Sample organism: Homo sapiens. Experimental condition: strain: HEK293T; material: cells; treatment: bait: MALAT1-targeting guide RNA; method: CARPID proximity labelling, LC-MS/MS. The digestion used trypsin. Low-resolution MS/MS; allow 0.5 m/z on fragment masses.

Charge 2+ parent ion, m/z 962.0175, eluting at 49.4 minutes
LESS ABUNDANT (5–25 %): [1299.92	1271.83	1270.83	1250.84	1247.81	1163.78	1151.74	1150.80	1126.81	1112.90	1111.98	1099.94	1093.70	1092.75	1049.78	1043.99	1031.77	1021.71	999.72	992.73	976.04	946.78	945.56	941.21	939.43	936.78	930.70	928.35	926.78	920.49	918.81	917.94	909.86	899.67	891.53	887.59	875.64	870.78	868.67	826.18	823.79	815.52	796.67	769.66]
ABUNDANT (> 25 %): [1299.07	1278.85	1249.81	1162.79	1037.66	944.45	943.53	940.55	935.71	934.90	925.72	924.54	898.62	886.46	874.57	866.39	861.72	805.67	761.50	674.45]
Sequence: M(ox)LLTAVQLLYSPESSVR [good, 90%]
Modifications: oxidation on M1
Elemental formula: C85H143N21O27S
Precursor mass error: +1.1 ppm
Backbone bonds with an ion: 6 of 16
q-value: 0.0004
From protein: Nucleolar pre-ribosomal-associated protein 1 (URB1, O60287)
Position in protein: 1450-1466
Observed mass: 1922.020 Da
Order not fixed by the main ion series: M1-V6, P12-R17
Labelled peaks:
674.45	y6
761.50	y7
924.54	y8
1037.66	y9
1150.80	y10
1278.85	y11
999.72	b9
1162.79	b10
1249.81	b11
925.72	y8 isotope
1151.74	y10 isotope
1163.78	b10 isotope
1250.84	b11 isotope